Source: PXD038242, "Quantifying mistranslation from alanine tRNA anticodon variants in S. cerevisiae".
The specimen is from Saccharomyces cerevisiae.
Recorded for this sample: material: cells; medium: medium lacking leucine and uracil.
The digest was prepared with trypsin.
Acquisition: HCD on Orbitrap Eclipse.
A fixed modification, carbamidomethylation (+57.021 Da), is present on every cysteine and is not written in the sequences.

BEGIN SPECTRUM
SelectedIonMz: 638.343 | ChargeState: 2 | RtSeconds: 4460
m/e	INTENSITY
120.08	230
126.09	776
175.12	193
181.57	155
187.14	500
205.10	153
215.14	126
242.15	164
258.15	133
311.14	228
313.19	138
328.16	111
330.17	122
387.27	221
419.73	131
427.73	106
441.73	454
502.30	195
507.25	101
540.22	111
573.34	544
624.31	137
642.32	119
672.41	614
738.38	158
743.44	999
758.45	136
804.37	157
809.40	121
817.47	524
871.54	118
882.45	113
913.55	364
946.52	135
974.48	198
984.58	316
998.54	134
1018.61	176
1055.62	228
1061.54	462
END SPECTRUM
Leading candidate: TLDEPVIFWR
Confidence in the match: 80%
Explained peaks: 120.08 imm. F | 175.12 y1 | 187.14 a2 | 215.14 b2 | 330.17 b3 | 817.47 y6 | 946.52 y7 | 1061.54 y8